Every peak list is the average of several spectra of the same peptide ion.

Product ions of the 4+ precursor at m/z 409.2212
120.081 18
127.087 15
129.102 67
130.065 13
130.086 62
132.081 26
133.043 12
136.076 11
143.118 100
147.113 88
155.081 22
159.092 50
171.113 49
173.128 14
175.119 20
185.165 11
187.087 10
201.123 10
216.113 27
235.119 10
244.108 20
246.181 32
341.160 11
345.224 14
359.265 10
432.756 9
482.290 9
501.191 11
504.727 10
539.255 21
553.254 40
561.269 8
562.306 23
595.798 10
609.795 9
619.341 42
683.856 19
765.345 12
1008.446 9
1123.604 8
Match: VAPGWC[Carbamidomethyl]VDRPHLVK
Confidence: 99%
Mods: carbamidomethylation on C6 | Chemical formula: C74H116N22O18S | Monoisotopic mass: 1632.8559 Da | Bonds covered: 8 of 13
Labelled peaks: y1 = 147.113, y2 = 246.181, y3 = 359.265, y7^2 = 432.756, y8^2 = 482.290, y9 = 1123.604, y9^2 = 562.306, y11^2 = 683.856, b2 = 171.113, y1-H2O = 129.102, y1-NH3 = 130.086, b10-NH3^2 = 561.269, a2 = 143.118, internal PG-CO = 127.087, internal PG = 155.081, internal GW-CO = 216.113, internal PH = 235.119, internal GW = 244.108, internal PGW = 341.160, internal PGWC[Carbamidomethyl] = 501.191, imm(C(cam)) = 133.043, imm(W) = 159.092

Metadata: The sample was taken from Escherichia coli. Acquired with HCD fragmentation.